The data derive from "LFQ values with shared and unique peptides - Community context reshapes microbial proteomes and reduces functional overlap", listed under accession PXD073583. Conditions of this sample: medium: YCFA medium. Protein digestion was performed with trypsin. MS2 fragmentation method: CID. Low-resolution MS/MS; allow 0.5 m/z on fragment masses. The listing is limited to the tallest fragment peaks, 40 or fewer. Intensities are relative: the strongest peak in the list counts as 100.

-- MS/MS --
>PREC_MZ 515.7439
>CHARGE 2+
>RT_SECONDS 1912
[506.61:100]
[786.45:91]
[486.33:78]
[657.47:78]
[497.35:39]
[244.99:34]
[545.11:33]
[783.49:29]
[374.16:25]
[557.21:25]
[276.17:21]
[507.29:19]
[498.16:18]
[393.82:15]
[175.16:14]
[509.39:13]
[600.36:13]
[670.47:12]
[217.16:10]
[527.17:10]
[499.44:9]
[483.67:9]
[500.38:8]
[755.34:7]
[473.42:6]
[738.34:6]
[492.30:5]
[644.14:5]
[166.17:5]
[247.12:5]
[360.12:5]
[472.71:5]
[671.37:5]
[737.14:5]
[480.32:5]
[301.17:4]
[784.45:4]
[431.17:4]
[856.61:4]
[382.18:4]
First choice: DEEGNPLTR
Confidence: 99%
PTMs: none
Formula: C41H67N13O18
Explained intensity: 68%
Backbone bonds with an ion: 6 of 8
Source protein: Methionine synthase (SAMN02745229_03604, A0A1M6DX32)
Residues: 299-307
Order taken from the database: D1-E2, P6-L7
Labelled peaks: y1 at 175.16, a2 at 217.16, b2 at 244.99, y2 at 276.17, b3 at 374.16, y7++ at 393.82, b4 at 431.17, y4 at 486.33, prec-H2O++ at 506.61, b5-H2O at 527.17, b5 at 545.11, y5 at 600.36, y6 at 657.47, b7-NH3 at 738.34, b7 at 755.34, y7 at 786.45